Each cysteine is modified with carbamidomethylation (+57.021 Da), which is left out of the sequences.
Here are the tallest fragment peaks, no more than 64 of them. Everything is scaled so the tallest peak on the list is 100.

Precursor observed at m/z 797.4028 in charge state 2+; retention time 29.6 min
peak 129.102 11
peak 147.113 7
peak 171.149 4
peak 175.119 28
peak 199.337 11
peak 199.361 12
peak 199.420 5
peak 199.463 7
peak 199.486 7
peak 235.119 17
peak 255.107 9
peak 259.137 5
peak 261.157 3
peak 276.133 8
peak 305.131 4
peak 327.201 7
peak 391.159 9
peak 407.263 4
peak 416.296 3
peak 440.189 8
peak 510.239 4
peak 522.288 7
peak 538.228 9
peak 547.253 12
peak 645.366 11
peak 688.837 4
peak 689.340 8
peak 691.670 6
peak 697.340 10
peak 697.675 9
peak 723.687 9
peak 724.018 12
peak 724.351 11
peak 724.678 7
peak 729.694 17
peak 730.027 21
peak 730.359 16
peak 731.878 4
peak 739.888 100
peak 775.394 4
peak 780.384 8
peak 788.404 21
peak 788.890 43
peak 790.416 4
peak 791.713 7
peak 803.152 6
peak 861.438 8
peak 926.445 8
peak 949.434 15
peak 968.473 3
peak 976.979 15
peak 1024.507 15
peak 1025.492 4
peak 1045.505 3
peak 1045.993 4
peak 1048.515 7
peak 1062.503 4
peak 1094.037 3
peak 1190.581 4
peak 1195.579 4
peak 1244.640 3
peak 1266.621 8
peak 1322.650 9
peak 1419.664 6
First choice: DRANIYSELQQTR (prob. 0.99)
Modified residues: none
Explained intensity: 44%
Bond coverage: 8 of 12
Source protein: Myosin motor domain-containing protein (PSYICH_LOCUS1747, A0A9P0CIC5)
Residues: 1218-1230
Taxon: Psylliodes chrysocephalus
Observed mass: 1592.791 Da
Residues the ladder does not order: A3-I5, S7-E8, Q11-T12
Peaks accounted for:
175.119	y1
255.107	b2-NH3
259.137	y2-NH3
440.189	b4-NH3
645.366	y5
739.888	y12²⁺
788.404	precursor-H2O²⁺
788.890	precursor-NH3²⁺
861.438	y7
949.434	b8
1024.507	y8
1045.505	b9-NH3
1062.503	b9
1190.581	b10
1322.650	y11
1419.664	b12

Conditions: The sample was prepared from Psylliodes chrysocephalus. Experimental condition: material: whole body, adult females (pool of 4). Digestion: trypsin. Data were collected with HCD fragmentation on Q Exactive.